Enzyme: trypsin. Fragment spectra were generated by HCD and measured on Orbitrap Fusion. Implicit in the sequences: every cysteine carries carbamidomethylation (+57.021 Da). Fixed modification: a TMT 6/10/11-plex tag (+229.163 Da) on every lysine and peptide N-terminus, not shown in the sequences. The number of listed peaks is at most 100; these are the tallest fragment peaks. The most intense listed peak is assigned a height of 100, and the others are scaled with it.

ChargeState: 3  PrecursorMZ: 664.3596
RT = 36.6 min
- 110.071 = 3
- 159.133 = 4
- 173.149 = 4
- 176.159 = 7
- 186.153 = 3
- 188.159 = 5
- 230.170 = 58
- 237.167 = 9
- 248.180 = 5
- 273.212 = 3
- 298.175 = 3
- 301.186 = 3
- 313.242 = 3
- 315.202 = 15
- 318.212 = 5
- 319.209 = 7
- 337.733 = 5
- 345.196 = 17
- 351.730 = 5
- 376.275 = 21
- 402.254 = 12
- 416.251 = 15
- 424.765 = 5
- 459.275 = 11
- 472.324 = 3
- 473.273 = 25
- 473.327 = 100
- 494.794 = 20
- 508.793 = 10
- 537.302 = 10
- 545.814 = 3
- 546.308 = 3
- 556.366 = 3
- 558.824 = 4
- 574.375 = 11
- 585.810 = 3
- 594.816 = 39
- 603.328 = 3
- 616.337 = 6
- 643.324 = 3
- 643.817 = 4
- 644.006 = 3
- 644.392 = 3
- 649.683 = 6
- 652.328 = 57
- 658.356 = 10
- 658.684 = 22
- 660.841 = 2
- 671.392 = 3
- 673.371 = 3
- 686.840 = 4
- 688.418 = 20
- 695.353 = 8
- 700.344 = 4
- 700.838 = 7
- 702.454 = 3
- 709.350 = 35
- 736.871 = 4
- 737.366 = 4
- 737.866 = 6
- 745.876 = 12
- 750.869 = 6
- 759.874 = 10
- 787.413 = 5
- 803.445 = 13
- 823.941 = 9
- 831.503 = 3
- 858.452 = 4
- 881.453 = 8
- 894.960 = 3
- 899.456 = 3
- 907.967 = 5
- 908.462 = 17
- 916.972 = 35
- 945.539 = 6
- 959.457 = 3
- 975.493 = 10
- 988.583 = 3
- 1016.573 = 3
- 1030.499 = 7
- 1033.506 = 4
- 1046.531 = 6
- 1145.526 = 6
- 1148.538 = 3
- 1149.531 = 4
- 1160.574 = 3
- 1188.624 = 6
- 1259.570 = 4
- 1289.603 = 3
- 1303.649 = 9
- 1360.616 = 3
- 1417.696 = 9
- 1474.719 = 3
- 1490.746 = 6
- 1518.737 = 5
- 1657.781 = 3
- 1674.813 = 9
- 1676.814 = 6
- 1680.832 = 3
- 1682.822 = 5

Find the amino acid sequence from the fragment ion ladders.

Precursor: m/z 664.3596; charge: 3+; neutral mass: 1990.057 Da.

Take water plus a proton (19.018) as the start and read the y series from the C-terminus:
y1 376.275: +357.257 = K(+229.16)
y2 473.327: +97.052 = P
y3 574.375: +101.048 = T
y4 688.418: +114.043 = N
y5 803.445: +115.027 = D
y7 975.493: +172.048 = tentatively D + G, order unknown
y8 1046.531: +71.038 = A
y9 1160.574: +114.043 = N
y10 1289.603: +129.029 = E
Mass difference, last y ion to MH+: 701.46 = tentatively D + K(+229.16), after taking off the terminal +229.16, order unknown

From a start of one proton (1.007), the b ions read from the N-terminal end:
b1 345.196: +344.189 = D with the terminal +229.16
b2 702.454: +357.258 = K(+229.16)
b3 831.503: +129.049 = E
b4 945.539: +114.036 = N
b5 1016.573: +71.034 = A
b7 1188.624: +172.051 = tentatively D + G, order unknown
b8 1303.649: +115.025 = D
b9 1417.696: +114.047 = N
b10 1518.737: +101.041 = T
What is left from the last b ion to MH+ less water: 454.32 = tentatively K(+229.16) + P, order unknown

These steps get as far as DKENA[172.051]DNTPK, leaving the gaps open.

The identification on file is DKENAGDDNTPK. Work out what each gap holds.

GD accounts for the 172.051 gap (calc. 172.048).
Calculated mass 1990.058 Da; observed 1990.057 Da.

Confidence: very high
Ions assigned:
473.327 → y2
230.170 → cleaved tag
652.328 → b8++
594.816 → b7++
709.350 → b9++
473.273 → b4++
658.684 → prec-NH3+++
376.275 → y1
688.418 → y4
345.196 → b1
416.251 → b3++
803.445 → y5
574.375 → y3
658.356 → prec-H2O+++
508.793 → b5++
975.493 → y7
537.302 → b6++
759.874 → b10++
823.941 → y11++
237.167 → y2++
1303.649 → b8
1417.696 → b9
700.838 → b9-NH3++
1188.624 → b7
945.539 → b4
750.869 → b10-H2O++
1046.531 → y8
1490.746 → a10
351.730 → b2++
1518.737 → b10
643.817 → b8-NH3++
700.344 → b9-H2O++
671.392 → y4-NH3
556.366 → y3-H2O
988.583 → a5
831.503 → b3
1016.573 → b5
1160.574 → y9
702.454 → b2
643.324 → b8-H2O++
1289.603 → y10
585.810 → b7-H2O++